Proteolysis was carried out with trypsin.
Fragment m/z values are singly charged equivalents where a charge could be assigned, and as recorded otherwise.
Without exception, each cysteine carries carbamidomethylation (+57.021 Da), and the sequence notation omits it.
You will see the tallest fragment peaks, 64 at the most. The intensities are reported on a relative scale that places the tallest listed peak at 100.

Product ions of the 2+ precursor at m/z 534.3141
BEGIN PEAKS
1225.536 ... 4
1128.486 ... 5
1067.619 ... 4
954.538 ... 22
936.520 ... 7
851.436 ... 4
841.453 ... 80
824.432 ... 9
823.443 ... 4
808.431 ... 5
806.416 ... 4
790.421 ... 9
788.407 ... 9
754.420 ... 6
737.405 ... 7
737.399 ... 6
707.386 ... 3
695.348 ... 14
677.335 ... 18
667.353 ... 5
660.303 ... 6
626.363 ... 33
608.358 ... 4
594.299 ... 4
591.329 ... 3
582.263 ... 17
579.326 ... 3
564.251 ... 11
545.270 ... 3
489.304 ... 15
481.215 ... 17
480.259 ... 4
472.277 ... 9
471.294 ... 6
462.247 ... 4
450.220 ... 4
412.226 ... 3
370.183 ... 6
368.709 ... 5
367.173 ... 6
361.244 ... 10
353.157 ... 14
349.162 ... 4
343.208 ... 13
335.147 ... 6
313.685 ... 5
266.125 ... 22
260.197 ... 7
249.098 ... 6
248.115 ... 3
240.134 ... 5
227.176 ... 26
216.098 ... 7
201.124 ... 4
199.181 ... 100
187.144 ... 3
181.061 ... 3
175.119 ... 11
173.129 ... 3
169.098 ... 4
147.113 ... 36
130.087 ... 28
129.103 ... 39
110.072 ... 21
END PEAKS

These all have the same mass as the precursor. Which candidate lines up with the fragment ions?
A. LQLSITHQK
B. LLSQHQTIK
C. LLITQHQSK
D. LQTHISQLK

B, that is, LLSQHQTIK.

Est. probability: 99%
Annotation: 110.072 immonium H; 129.103 y1-H2O; 130.087 y1-NH3; 147.113 y1; 173.129 int LS-CO; 199.181 a2; 201.124 int LS; 216.098 int SQ; 227.176 b2; 260.197 y2; 266.125 int QH; 313.685 y5 2+; 335.147 int SQH-H2O; 349.162 int HQT-H2O; 353.157 int SQH; 361.244 y3; 367.173 int HQT; 368.709 y6-H2O 2+; 412.226 y7-H2O 2+; 471.294 y4-H2O; 472.277 y4-NH3; 480.259 int HQTI; 481.215 int SQHQ; 489.304 y4; 579.326 b5; 608.358 y5-H2O; 626.363 y5; 707.386 b6; 737.399 y6-NH3; 754.420 y6; 790.421 b7-H2O; 808.431 b7; 823.443 y7-H2O; 824.432 y7-NH3; 841.453 y7; 936.520 y8-H2O; 954.538 y8; 1067.619 prec